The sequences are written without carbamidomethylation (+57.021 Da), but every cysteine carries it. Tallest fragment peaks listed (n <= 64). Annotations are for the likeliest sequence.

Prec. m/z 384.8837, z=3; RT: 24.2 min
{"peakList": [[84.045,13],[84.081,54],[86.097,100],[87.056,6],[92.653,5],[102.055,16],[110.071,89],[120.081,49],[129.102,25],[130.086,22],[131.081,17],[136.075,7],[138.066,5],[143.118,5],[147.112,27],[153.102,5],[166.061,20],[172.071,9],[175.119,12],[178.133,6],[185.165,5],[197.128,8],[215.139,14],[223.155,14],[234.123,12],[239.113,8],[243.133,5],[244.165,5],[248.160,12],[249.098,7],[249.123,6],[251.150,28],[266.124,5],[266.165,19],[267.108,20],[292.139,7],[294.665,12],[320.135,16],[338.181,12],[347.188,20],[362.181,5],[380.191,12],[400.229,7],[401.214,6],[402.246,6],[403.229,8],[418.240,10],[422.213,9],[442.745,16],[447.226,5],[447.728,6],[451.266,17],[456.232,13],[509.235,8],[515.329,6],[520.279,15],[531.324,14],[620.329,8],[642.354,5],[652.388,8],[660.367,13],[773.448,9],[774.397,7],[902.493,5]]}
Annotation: 147.112 y1 | 418.240 y3 | 531.324 y4 | 266.165 y4^2 | 660.367 y5 | 773.448 y6 | 902.493 y7 | 520.279 y8^2 | 347.188 y8^3 | 251.150 b2 | 380.191 b3 | 129.102 y1-18 | 130.086 y1-17 | 400.229 y3-18 | 401.214 y3-17 | 642.354 y5-18 | 442.745 y7-18^2 | 362.181 b3-18 | 223.155 a2 | 215.139 internal EL-28 | 239.113 internal HE-28 | 243.133 internal EL | 249.098 internal HE-18 | 267.108 internal HE | 509.235 internal HELE | 84.045 imm(E-18) | 84.081 imm(K-17) | 86.097 imm(L/I) | 102.055 imm(E) | 110.071 imm(H)
Interpretation: LHELEIRDK (prob. 0.99)
Mods: none
Calculated mass: 1151.6299 Da
Bond coverage: 7 of 8
Organism: Sparus aurata
Neutral mass: 1151.629 Da
Order taken from the database: R7-D8

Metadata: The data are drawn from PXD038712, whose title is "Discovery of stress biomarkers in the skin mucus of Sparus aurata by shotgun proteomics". The sample material stems from Sparus aurata. Experimental condition: material: skin mucus; treatment: hypoxia. Proteolysis was carried out with trypsin. Measurements were performed with Q Exactive as the instrument.